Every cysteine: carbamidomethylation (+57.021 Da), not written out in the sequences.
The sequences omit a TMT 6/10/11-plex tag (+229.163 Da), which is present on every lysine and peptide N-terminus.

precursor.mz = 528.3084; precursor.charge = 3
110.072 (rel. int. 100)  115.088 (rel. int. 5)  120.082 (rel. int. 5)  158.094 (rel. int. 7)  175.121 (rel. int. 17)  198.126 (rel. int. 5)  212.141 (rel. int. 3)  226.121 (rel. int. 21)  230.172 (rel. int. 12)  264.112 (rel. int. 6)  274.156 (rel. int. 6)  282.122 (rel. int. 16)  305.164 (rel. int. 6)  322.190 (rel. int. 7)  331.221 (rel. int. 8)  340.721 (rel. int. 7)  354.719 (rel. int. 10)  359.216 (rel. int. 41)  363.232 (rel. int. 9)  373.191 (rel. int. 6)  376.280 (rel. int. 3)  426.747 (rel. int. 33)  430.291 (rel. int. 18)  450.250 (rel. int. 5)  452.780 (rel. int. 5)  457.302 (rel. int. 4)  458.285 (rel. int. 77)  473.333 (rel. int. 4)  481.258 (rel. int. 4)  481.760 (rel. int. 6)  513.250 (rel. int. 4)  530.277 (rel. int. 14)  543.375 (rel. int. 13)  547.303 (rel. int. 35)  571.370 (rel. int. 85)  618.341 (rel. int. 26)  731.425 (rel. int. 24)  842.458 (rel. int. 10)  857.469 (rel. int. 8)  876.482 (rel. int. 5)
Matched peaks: 110.072 imm. H, 120.082 imm. F, 158.094 y1-17, 175.121 y1, 198.126 internal PQ-28, 226.121 internal PQ, 230.172 cleaved tag, 274.156 y4^2, 282.122 internal H(ox)Q, 305.164 y2-17, 322.190 y2, 331.221 a1, 359.216 b1, 373.191 internal PQF, 426.747 b5^2, 430.291 a2, 450.250 y3, 458.285 b2, 530.277 y4-17, 543.375 a3, 547.303 y4, 571.370 b3, 618.341 y5, 731.425 y6, 842.458 y7-17
Match: EVLH(ox)QLAPQFR [0.65]; or none of these [0.35]
Precursor neutral mass: 1581.903 Da

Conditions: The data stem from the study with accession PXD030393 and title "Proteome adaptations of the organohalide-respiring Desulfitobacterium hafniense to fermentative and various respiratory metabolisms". The analysed material came from Desulfitobacterium hafniense DCB-2. Sample details: strain: DCB-2; material: cells; extract: OFF-Gel peptide fraction; fraction: 09. Protein digestion was performed with trypsin. Mass spectrometer: Orbitrap Fusion Lumos. Fragmentation method: HCD.